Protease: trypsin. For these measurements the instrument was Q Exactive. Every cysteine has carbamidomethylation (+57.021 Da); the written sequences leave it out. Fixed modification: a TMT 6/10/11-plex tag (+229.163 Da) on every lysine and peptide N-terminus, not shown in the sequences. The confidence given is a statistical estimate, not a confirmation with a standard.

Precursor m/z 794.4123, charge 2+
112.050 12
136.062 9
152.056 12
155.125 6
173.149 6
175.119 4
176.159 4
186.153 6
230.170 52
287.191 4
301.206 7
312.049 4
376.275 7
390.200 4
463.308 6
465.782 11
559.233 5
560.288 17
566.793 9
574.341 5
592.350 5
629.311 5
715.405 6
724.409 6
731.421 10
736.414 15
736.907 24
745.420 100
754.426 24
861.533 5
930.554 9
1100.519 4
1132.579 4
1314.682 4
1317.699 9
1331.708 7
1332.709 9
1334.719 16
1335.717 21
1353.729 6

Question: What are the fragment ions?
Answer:
y1 +K 376.275
y2 +S 463.308
y3 +E 592.350
y5 +LR 861.533
b1 +G 287.191
b4 +TGD 560.288
y3-H2O 574.341
y4-NH3 731.421
y6-H3PO4 930.554
y6-H3PO4++ 465.782
b5-H3PO4 629.311
parent-H3PO4++ 745.420
tag ion 230.170

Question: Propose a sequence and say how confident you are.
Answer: GTGDS[+79.9663]LRESK
Probability: 99%

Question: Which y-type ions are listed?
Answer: y1, y2, y3 and y5.

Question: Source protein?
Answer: Serine/arginine-rich splicing factor 11 (SRSF11, Q05519), residues 460 to 469.

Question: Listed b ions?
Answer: b1 and b4.

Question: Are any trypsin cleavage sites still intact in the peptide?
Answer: Uncut after R7; total 1.